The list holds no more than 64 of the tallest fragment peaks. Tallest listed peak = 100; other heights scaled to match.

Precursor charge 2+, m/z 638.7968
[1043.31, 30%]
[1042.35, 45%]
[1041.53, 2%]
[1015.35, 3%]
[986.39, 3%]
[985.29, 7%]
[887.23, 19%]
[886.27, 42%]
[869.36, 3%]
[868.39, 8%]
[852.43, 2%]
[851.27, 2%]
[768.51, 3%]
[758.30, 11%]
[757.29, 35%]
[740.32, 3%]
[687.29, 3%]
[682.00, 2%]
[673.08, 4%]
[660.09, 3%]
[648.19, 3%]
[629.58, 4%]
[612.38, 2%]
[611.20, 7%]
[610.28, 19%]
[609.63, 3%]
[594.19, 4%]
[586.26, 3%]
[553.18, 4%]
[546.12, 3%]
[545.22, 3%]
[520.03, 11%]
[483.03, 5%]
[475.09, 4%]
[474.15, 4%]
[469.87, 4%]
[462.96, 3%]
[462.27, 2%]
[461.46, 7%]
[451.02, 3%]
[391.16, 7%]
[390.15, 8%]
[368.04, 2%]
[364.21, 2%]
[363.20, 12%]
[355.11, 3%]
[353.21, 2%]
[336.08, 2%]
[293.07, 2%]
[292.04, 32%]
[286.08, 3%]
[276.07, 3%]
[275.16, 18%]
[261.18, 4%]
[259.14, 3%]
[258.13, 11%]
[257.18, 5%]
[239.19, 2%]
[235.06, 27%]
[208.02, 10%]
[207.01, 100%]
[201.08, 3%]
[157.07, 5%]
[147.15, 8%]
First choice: SFGVEFGYDQK, very high, 99%
Modifications: none; Chemical formula: C59H81N13O19; Backbone bonds with an ion: 9 of 10; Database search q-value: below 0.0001; Protein's organism: Filifactor alocis; Measured neutral mass: 1275.579 Da; Stretches of unproven order: S1-F2
Peak labels: 147.15 [y(1)+], 275.16 [y(2)+], 390.15 [y(3)+], 553.18 [y(4)+], 610.28 [y(5)+], 757.29 [y(6)+], 886.27 [y(7)+], 1042.35 [y(9)+], 235.06 [b(2)+], 292.04 [b(3)+], 520.03 [b(5)+], 257.18 [y(2)-H2O+], 258.13 [y(2)-NH3+], 740.32 [y(6)-NH3+], 868.39 [y(7)-H2O+], 207.01 [a(2)+], 363.20 [a(4)+], 611.20 [y(5)+ iso1], 758.30 [y(6)+ iso1], 1043.31 [y(9)+ iso1]

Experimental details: The origin of the sample is Filifactor alocis. Experimental condition: material: cells; medium: fastidious anaerobe agar; time: 3 days; extract: tryptic digest (PreOmics iST). The protease here was trypsin. Instrument: Orbitrap Fusion (fragmentation by HCD). Fragment tolerance: 0.5 m/z.